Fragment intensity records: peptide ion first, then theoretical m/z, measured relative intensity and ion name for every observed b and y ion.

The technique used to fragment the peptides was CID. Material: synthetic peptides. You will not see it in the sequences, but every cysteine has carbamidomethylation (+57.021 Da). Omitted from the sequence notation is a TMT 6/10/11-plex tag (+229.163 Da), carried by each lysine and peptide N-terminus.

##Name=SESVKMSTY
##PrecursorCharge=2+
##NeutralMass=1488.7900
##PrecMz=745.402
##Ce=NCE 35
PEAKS
283.129:1 <y2>,
317.202:12 <b1>,
429.733:1 <y5^2>,
446.245:25 <b2>,
495.305:58 <b5^2>,
501.201:2 <y4>,
522.784:3 <y7^2>,
533.277:17 <b3>,
560.825:57 <b6^2>,
587.305:2 <y8^2>,
604.341:87 <b7^2>,
632.345:43 <b4>,
654.865:100 <b8^2>,
858.459:27 <y5>,
957.528:9 <y6>,
989.603:6 <b5>,
1044.560:40 <y7>,
1120.644:2 <b6>,
1173.602:15 <y8>,
1207.676:1 <b7>

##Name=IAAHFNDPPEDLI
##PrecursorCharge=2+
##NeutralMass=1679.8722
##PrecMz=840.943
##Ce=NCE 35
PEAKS
343.254:1 <b1>,
414.291:2 <b2>,
442.253:1 <b6^2>,
485.328:3 <b3>,
499.766:3 <b7^2>,
548.293:3 <b8^2>,
586.308:3 <y5>,
596.819:2 <b9^2>,
622.387:6 <b4>,
661.341:10 <b10^2>,
669.820:2 <y12^2>,
683.361:75 <y6>,
718.854:53 <b11^2>,
769.456:6 <b5>,
775.396:40 <b12^2>,
798.388:4 <y7>,
883.499:8 <b6>,
912.431:1 <y8>,
998.526:100 <b7>,
1059.499:2 <y9>,
1095.578:3 <b8>,
1196.558:1 <y10>,
1338.632:1 <y12>

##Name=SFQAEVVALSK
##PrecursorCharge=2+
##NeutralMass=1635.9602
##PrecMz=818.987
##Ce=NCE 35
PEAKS
317.202:17 <b1>,
376.276:26 <y1>,
463.308:67 <y2>,
464.271:31 <b2>,
576.392:45 <y3>,
592.329:53 <b3>,
647.429:90 <y4>,
660.890:2 <y10^2>,
663.366:34 <b4>,
746.497:89 <y5>,
792.409:100 <b5>,
845.566:56 <y6>,
891.477:91 <b6>,
974.608:43 <y7>,
990.546:79 <b7>,
1045.646:45 <y8>,
1061.583:65 <b8>,
1173.704:25 <y9>,
1174.667:45 <b9>,
1261.699:17 <b10>,
1320.772:18 <y10>

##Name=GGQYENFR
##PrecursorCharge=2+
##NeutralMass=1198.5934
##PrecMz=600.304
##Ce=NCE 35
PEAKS
175.119:7 <y1>,
287.192:8 <b1>,
322.187:7 <y2>,
344.213:7 <b2>,
436.230:69 <y3>,
472.272:41 <b3>,
565.273:7 <y4>,
635.335:41 <b4>,
728.336:12 <y5>,
764.378:100 <b5>,
856.395:3 <y6>,
878.421:62 <b6>,
913.416:10 <y7>,
1025.489:29 <b7>

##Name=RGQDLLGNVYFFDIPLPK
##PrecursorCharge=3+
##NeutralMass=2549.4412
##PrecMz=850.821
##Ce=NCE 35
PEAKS
342.236:1 <y4^2>,
343.693:2 <b4^2>,
376.276:3 <y1>,
473.328:40 <y2>,
542.309:4 <b8^2>,
586.413:3 <y3>,
591.843:4 <b9^2>,
673.375:7 <b10^2>,
683.465:78 <y4>,
684.892:25 <y9^2>,
686.378:6 <b4>,
746.909:9 <b11^2>,
796.549:14 <y5>,
799.462:1 <b5>,
820.443:13 <b12^2>,
877.957:100 <b13^2>,
911.576:6 <y6>,
912.546:5 <b6>,
934.499:65 <b14^2>,
983.025:6 <b15^2>,
1039.567:15 <b16^2>,
1058.645:5 <y7>,
1083.611:1 <b8>,
1182.679:2 <b9>,
1205.713:3 <y8>,
1345.743:2 <b10>,
1368.776:2 <y9>,
1754.906:1 <b13>,
1867.990:3 <b14>

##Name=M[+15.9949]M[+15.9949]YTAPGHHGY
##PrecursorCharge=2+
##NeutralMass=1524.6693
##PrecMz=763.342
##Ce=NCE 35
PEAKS
376.162:42 <y3>,
377.206:7 <b1>,
513.220:6 <y4>,
524.241:1 <b2>,
570.242:4 <y5>,
575.243:2 <y10^2>,
575.765:27 <b8^2>,
644.294:100 <b9^2>,
667.295:80 <y6>,
672.805:41 <b10^2>,
687.304:7 <b3>,
738.332:13 <y7>,
788.352:8 <b4>,
839.379:4 <y8>,
859.389:68 <b5>,
956.442:2 <b6>,
1002.443:2 <y9>,
1013.463:9 <b7>,
1149.478:6 <y10>,
1150.522:48 <b8>

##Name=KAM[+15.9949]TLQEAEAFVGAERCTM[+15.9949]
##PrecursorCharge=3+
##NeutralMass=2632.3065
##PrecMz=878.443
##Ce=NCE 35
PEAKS
329.736:2 <b2^2>,
427.132:2 <y3>,
453.778:3 <b4^2>,
510.320:5 <b5^2>,
543.739:2 <y9^2>,
574.349:6 <b6^2>,
583.233:8 <y4>,
587.428:6 <b1>,
638.870:18 <b7^2>,
643.779:6 <y11^2>,
658.465:3 <b2>,
674.389:26 <b8^2>,
679.297:2 <y12^2>,
712.275:9 <y5>,
738.910:35 <b9^2>,
743.819:9 <y13^2>,
774.429:52 <b10^2>,
783.312:15 <y6>,
805.501:6 <b3>,
807.848:5 <y14^2>,
840.334:57 <y7>,
847.963:100 <b11^2>,
864.390:3 <y15^2>,
897.497:32 <b12^2>,
906.548:2 <b4>,
926.008:17 <b13^2>,
939.402:25 <y8>,
961.526:9 <b14^2>,
1019.632:5 <b5>,
1023.950:3 <y18^2>,
1026.048:12 <b15^2>,
1086.471:22 <y9>,
1104.098:12 <b16^2>,
1147.691:3 <b6>,
1157.508:14 <y10>,
1184.114:6 <b17^2>,
1234.638:9 <b18^2>,
1286.550:6 <y11>,
1357.588:6 <y12>,
1486.630:2 <y13>

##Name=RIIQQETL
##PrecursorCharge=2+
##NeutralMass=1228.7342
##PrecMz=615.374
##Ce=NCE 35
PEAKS
233.150:6 <y2>,
362.192:4 <y3>,
370.753:3 <b4^2>,
386.271:7 <b1>,
434.782:18 <b5^2>,
490.251:6 <y4>,
499.355:68 <b2>,
549.827:100 <b7^2>,
740.498:12 <b4>,
844.477:2 <y7>,
868.557:7 <b5>,
997.599:13 <b6>,
1098.647:1 <b7>

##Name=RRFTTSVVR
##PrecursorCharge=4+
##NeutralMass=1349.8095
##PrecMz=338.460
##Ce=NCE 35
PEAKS
175.119:35 <y1>,
181.462:11 <b2^3>,
187.132:5 <y3^2>,
193.639:2 <b1^2>,
230.648:7 <y4^2>,
264.168:12 <b4^3>,
271.690:9 <b2^2>,
274.187:100 <y2>,
281.171:2 <y5^2>,
297.850:13 <b5^3>,
322.522:12 <y8^3>,
326.861:19 <b6^3>,
345.224:11 <b3^2>,
359.884:12 <b7^3>,
373.256:38 <y3>,
386.271:4 <b1>,
392.907:13 <b8^3>,
395.748:2 <b4^2>,
405.229:4 <y7^2>,
460.288:28 <y4>,
483.280:1 <y8^2>,
489.788:16 <b6^2>,
539.322:26 <b7^2>,
561.336:6 <y5>,
588.856:4 <b8^2>,
662.383:2 <y6>

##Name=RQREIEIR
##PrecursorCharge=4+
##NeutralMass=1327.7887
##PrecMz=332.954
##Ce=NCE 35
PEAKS
175.119:23 <y1>,
193.639:15 <b1^2>,
224.149:15 <b3^3>,
257.669:85 <b2^2>,
267.163:60 <b4^3>,
272.496:4 <y6^3>,
288.203:100 <y2>,
304.857:17 <b5^3>,
315.182:50 <y7^3>,
335.719:4 <b3^2>,
347.872:100 <b6^3>,
385.566:15 <b7^3>,
386.271:17 <b1>,
400.240:33 <b4^2>,
408.240:4 <y6^2>,
417.246:35 <y3>,
456.782:2 <b5^2>,
472.270:8 <y7^2>,
514.330:2 <b2>,
521.304:10 <b6^2>,
530.330:17 <y4>,
577.846:4 <b7^2>,
659.372:2 <y5>